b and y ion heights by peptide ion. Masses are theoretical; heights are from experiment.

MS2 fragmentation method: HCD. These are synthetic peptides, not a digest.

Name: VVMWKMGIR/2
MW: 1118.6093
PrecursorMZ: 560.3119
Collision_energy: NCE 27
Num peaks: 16
175.1190 8 y1
199.1441 46 b2
288.2030 2 y2
330.1846 16 b3
345.2245 8 y3
395.7233 13 y6 2+
461.2435 100 y7 2+
476.2650 25 y4
510.7777 36 y8 2+
516.2639 6 b4
604.3599 35 y5
775.3994 3 b6
790.4393 46 y6
921.4797 75 y7
945.5049 2 b8
1020.5482 3 y8

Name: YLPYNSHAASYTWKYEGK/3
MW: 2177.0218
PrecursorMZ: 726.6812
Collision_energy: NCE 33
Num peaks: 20
147.1128 9 y1
204.1343 40 y2
277.1547 26 b2
333.1768 20 y3
496.2402 44 y4
537.7664 3 y8 2+
616.8010 4 y10 2+
624.3351 31 y5
652.3195 5 y11 2+
720.8489 19 y12 2+
764.3650 9 y13 2+
810.4145 31 y6
821.3864 38 y14 2+
902.9181 26 y15 2+
911.4622 23 y7
951.4445 100 y16 2+
1074.5255 15 y8
1161.5575 22 y9
1232.5946 25 y10
1303.6317 22 y11

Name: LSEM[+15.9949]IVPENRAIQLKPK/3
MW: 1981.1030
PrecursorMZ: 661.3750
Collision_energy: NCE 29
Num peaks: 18
147.1128 3 y1
201.1234 5 b2
244.1656 23 y2
330.1660 3 b3
372.2605 3 y3
477.2014 12 b4
534.3378 7 y9 2+
590.2854 4 b5
598.8591 2 y10 2+
628.8188 2 b11 2+
647.3855 100 y11 2+
689.3538 2 b6
696.9197 39 y12 2+
753.4617 28 y13 2+
826.9794 18 y14 2+
891.5007 11 y15 2+
935.0168 13 y16 2+
1293.7638 2 y11

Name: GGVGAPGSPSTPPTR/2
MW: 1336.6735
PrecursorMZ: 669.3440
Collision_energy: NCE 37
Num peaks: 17
175.1190 5 y1
214.1186 8 b3
271.1401 14 b4
342.1772 9 b5
373.2194 3 y3
378.2060 8 y7 2+
421.7220 2 y8 2+
470.2722 42 y4
498.7591 13 y10 2+
571.3198 7 y5
658.3519 7 y6
755.4046 45 y7
842.4366 9 y8
899.4581 18 y9
996.5109 100 y10
1067.5480 3 y11
1124.5695 6 y12

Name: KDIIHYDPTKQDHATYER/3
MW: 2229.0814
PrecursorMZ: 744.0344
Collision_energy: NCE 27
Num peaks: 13
175.1190 25 y1
357.2133 12 b3
470.2973 12 b4
607.3562 25 b5
639.3097 12 y5
673.3284 100 y11 2+
730.8419 12 y12 2+
776.3686 25 y6
812.3735 38 y13 2+
880.9030 75 y14 2+
885.4465 38 b7
937.4450 25 y15 2+
1051.5005 50 y17 2+